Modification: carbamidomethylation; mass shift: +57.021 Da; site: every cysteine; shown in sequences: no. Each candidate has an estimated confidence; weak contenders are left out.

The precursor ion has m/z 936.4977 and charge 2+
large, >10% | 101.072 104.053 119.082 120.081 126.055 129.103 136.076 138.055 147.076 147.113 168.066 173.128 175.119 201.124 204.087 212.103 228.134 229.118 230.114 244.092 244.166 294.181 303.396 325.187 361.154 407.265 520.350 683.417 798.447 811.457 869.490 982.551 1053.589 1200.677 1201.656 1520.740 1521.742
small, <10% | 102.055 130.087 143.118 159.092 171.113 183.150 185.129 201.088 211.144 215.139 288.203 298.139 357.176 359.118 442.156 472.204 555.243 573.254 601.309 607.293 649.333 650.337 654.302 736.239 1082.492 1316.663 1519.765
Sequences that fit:
  LDQDTVFALAN[Deamidated]YILFK: firm, 99%
Modifications: deamidation on N11 | Calculated mass: 1870.9717 Da | Explained intensity: 36% | Backbone bonds with an ion: 14 of 15 | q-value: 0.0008 | Order not fixed by the main ion series: L1-D2
Fragment matches: imm(F) 120.08, imm(Y) 136.08, a2+ 201.12, imm(Q) 101.07, y10+ 1200.68, y1-H2O+ 129.10, y2+ 294.18, y5+ 683.42, y1+ 147.11, y7+ 869.49, y3+ 407.27, y6+ 798.45, y4+ 520.35, b2+ 229.12, y9+ 1053.59, y8+ 982.55, y1-NH3+ 130.09, b5-H2O+ 555.24, b3+ 357.18, b6-H2O+ 654.30, b4+ 472.20, int. DQD 359.12, b5+ 573.25

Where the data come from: Organisms in this study: Homo sapiens and Mus musculus. The proteins were cleaved with trypsin. MS2 fragmentation method: HCD.